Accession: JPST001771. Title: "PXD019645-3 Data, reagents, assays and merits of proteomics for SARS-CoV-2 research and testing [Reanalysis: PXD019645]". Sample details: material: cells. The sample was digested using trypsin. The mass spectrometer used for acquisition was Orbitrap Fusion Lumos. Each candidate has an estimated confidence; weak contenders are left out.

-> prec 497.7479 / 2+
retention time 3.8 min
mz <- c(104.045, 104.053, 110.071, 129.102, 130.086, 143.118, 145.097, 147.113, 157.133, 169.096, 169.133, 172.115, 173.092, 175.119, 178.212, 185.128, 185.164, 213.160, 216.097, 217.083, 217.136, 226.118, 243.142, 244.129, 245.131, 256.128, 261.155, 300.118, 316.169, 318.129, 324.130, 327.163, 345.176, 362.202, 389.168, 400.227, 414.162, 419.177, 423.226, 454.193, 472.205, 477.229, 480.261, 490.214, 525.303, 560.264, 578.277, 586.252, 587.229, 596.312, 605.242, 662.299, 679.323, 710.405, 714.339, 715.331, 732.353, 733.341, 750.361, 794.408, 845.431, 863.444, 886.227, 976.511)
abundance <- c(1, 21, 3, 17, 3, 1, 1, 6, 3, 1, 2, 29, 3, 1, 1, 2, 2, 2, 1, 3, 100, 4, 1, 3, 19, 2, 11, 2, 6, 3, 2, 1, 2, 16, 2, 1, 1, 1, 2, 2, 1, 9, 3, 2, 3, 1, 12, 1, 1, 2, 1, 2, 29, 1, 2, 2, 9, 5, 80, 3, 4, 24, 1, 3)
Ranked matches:
1. MLATTDTNK (prob. 99%)
Observed mass: 993.481 Da
Residues whose order the peaks leave open: none
Ions assigned:
m/z 104.05: imm. M
m/z 129.10: y1-H2O
m/z 130.09: y1-NH3
m/z 145.10: int AT-CO
m/z 147.11: y1
m/z 157.13: int LA-CO
m/z 173.09: int AT
m/z 185.13: int LA
m/z 216.10: int TN
m/z 217.08: int TD
m/z 217.14: a2
m/z 243.14: y2-H2O
m/z 244.13: y2-NH3
m/z 245.13: b2
m/z 261.16: y2
m/z 300.12: int TTD-H2O
m/z 316.17: b3
m/z 318.13: int TTD
m/z 345.18: y3-NH3
m/z 362.20: y3
m/z 389.17: int ATTD
m/z 419.18: int TTDT
m/z 477.23: y4
m/z 560.26: y5-H2O
m/z 578.28: y5
m/z 662.30: y6-NH3
m/z 679.32: y6
m/z 732.35: y7-H2O
m/z 733.34: y7-NH3
m/z 750.36: y7
m/z 845.43: y8-H2O
m/z 863.44: y8